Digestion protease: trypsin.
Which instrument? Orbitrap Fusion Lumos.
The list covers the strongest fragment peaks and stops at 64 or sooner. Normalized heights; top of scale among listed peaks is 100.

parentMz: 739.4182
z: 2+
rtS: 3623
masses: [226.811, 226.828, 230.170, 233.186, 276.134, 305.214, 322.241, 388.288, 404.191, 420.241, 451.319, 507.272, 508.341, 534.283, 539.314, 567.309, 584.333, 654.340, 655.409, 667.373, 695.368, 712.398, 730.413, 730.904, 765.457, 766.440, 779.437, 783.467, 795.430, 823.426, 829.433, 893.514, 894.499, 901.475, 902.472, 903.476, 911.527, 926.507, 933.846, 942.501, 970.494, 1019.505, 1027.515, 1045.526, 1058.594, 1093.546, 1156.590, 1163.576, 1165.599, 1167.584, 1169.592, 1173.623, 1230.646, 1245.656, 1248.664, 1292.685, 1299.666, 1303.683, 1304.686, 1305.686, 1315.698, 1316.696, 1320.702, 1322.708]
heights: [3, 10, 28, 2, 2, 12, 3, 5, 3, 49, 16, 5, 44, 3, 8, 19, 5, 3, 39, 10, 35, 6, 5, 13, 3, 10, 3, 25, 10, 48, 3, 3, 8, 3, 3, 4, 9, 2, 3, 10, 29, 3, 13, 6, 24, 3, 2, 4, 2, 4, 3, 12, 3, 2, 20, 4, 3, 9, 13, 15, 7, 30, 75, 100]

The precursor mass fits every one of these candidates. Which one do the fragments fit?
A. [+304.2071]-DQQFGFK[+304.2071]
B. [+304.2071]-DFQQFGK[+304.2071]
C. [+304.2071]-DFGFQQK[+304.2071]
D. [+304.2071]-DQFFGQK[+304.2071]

B, which is [+304.2071]-DFQQFGK[+304.2071].

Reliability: 0.99
Explained peaks:
276.134 → FQ internal
305.214 → whole tag
404.191 → FQQ internal
420.241 → b1
451.319 → y1
508.341 → y2
539.314 → a2
567.309 → b2
655.409 → y3
667.373 → a3
695.368 → b3
730.413 → prec-H2O++
730.904 → prec-NH3++
765.457 → y4-H2O
766.440 → y4-NH3
783.467 → y4
795.430 → a4
823.426 → b4
894.499 → y5-NH3
911.527 → y5
942.501 → a5
970.494 → b5
1027.515 → b6
1058.594 → y6